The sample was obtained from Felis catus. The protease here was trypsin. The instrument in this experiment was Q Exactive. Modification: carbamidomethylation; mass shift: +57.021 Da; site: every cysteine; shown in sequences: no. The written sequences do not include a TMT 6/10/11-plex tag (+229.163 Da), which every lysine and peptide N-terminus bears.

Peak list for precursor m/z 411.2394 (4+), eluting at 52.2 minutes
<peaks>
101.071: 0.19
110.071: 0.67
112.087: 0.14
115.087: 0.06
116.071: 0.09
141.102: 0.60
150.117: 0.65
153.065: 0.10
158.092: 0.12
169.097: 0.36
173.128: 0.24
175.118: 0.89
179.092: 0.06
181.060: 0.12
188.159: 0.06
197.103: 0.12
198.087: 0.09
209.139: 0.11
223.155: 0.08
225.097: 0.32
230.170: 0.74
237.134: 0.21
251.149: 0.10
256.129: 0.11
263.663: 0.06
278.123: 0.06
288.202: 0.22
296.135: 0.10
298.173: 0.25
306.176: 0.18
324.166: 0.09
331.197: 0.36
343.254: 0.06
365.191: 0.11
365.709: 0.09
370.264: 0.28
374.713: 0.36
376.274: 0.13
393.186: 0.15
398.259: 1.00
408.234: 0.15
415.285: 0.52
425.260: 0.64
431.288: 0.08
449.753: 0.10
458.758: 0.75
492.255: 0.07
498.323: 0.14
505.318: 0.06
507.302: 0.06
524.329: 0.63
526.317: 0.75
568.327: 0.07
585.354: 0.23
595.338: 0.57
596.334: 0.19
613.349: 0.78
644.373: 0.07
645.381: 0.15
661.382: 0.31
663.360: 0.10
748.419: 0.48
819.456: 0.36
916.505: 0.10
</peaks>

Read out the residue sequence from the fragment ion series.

Converting the precursor at m/z 411.2394 (4+) to neutral mass gives 1640.928 Da.

y ladder (C-terminus first), start = water + proton (19.018):
y1 175.118: +156.100 = R
y2 288.202: +113.084 = L/I
y3 425.260: +137.058 = H
y4 524.329: +99.069 = V
y5 661.382: +137.053 = H
y6 748.419: +87.037 = S
y7 819.456: +71.037 = A
y8 916.505: +97.049 = P
Beyond the last y ion, up to the whole peptide (MH+): 725.43 = residues left unassigned

b ladder from the N-terminus, baseline proton = 1.007:
b2 398.259: +397.252 = maybe A + P, after taking off the terminal +229.16; order not shown
b3 526.317: +128.058 = Q
b4 613.349: +87.032 = S

Between the cleavages of b 613.349 and y 916.505, by the precursor mass: 113.09 = L/I

What the steps support is <gap 397.252>QSLPASHVHLR; they leave the rest open. Leu and Ile weigh the same, so both are written L.

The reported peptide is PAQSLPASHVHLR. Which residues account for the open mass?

397.252 = (+229.16)-PA (calculated 397.253)
Whole peptide: calculated 1640.931 Da, measured 1640.928.

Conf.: near certain
Ion assignments: 101.07: imm. Q, 110.07: imm. H, 112.09: imm. R-NH3, 141.10: int PA-CO, 158.09: y1-NH3, 169.10: int PA, 175.12: y1, 197.10: int SH-CO, 209.14: int HV-CO, 223.16: int HL-CO, 225.10: int SH, 230.17: cleaved tag, 237.13: int HV, 251.15: int HL, 256.13: int PAS, 278.12: int ASH-H2O, 288.20: y2, 296.14: int ASH, 298.17: int SLP, 306.18: y8+++, 324.17: int SHV, 331.20: y5++, 365.71: y6-H2O++, 370.26: a2, 374.71: y6++, 393.19: int PASH, 398.26: b2, 408.23: y3-NH3, 425.26: y3, 449.75: y8-H2O++, 458.76: y8++, 492.26: int PASHV, 498.32: a3, 507.30: y4-NH3, 524.33: y4, 526.32: b3, 585.35: a4, 595.34: b4-H2O, 613.35: b4, 661.38: y5, 748.42: y6, 819.46: y7, 916.51: y8